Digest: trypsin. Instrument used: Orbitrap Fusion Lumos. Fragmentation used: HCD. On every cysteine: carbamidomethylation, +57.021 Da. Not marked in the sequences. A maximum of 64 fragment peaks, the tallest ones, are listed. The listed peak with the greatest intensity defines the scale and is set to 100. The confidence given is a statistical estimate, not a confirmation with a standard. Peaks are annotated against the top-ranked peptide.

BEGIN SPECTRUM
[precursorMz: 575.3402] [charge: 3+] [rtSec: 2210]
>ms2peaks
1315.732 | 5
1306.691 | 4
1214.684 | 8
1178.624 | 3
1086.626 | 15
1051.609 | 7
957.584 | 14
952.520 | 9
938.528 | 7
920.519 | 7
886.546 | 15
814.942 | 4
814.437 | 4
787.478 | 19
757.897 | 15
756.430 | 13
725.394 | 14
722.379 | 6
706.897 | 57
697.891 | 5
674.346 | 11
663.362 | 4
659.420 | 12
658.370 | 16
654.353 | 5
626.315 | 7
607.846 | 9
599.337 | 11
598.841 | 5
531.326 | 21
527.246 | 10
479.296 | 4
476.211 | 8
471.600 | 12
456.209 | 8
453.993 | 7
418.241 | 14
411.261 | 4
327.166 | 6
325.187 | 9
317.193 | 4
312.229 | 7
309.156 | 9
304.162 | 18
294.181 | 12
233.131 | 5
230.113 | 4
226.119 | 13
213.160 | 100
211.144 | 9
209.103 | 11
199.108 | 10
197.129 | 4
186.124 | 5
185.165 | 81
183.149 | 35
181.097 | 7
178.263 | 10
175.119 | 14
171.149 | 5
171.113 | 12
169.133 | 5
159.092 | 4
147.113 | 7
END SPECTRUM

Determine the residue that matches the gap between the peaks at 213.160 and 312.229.
They sit 99.069 apart, and that matches valine (V) (residue mass 99.068).

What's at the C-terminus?
R = arginine.

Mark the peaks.
ion	m/z
y1	175.119
y3	317.193
y4	418.241
y5	531.326
y6	659.420
y7	787.478
y8	886.546
y9	957.584
y9²⁺	479.296
y10	1086.626
y11	1214.684
y11²⁺	607.846
y12	1315.732
y12²⁺	658.370
y13²⁺	706.897
y13³⁺	471.600
y14²⁺	756.430
b2	213.160
b3	312.229
y11-H2O²⁺	598.841
y11-NH3²⁺	599.337
y13-H2O²⁺	697.891
a2	185.165
VP-CO internal	169.133
AV internal	171.113
PT-H2O internal	181.097
VP internal	197.129
PT internal	199.108
TQ internal	230.113
PTQ-H2O internal	309.156
PTQ internal	327.166
LVPT internal	411.261
PTQE internal	456.209
PTQEA internal	527.246
PTQEAV internal	626.315

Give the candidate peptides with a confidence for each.
VLVPTQEAVQKLTAAR, probability 99%